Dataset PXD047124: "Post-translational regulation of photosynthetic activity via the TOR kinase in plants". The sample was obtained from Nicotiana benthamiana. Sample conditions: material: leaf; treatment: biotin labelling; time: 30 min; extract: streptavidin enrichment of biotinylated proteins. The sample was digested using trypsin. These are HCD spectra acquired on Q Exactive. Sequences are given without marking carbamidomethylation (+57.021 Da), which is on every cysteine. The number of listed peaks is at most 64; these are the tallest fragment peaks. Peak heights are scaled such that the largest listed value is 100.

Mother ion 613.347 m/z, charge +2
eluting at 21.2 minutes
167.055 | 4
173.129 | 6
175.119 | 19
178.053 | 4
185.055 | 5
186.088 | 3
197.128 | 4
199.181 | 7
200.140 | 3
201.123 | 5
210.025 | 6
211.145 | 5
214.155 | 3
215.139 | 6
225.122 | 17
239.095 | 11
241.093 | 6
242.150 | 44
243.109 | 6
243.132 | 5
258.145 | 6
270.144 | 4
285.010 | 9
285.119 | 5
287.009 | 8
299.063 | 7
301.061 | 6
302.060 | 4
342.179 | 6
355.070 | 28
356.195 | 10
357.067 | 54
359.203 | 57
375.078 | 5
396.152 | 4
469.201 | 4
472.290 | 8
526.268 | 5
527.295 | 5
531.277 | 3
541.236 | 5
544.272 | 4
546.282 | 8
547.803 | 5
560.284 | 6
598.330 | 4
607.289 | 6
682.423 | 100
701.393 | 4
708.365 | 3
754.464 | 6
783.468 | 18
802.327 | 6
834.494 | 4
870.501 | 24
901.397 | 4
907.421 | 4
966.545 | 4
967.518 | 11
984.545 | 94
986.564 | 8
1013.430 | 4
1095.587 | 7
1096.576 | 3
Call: LQNSTPLIPSR
Probability: 99%
Lower-ranked matches: none
Molecular formula: C53H92N16O17
Share of listed intensity explained: 58%
Specificity: one end was not made by the enzyme
Stretches of unproven order: L1-Q2, P6-L7, P9-S10
Fragment assignments:
mz,ion
175.12,y1
211.15,internal PL
214.16,a2
225.12,b2-NH3
242.15,b2
243.11,internal QN
342.18,y3-NH3
356.20,b3
359.20,y3
472.29,y4
544.27,b5
547.80,y10-H2O++
682.42,y6
783.47,y7
870.50,y8
967.52,y9-NH3
984.55,y9
1095.59,y10-NH3